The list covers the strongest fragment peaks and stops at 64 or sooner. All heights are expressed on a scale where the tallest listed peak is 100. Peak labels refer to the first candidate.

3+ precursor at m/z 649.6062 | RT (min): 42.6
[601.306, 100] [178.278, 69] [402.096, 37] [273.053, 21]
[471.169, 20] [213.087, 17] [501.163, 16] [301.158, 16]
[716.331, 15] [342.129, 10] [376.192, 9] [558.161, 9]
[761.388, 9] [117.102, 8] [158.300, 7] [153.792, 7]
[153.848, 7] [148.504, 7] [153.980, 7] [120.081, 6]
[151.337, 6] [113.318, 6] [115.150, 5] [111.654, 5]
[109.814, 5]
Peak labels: 376.192 (y3) | 601.306 (y5) | 301.158 (y5(2+)) | 716.331 (y6) | 273.053 (b2) | 402.096 (b3) | 501.163 (b4) | 213.087 (int. PD) | 342.129 (int. PDE) | 471.169 (int. PDEE) | 120.081 (imm. F)
Peptide call: C[Pyro-carbamidomethyl]EEVIPDEEFDPQNSR, low
Precursor neutral mass: 1945.797 Da

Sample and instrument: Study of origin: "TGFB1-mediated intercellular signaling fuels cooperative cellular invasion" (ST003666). Taxon: Homo sapiens. Experimental condition: material: conditioned medium; strain: follower subpopulation. Digestion of the proteins employed trypsin. Spectra from Thermo Orbitrap Fusion Lumos Tribrid, fragmentation method HCD.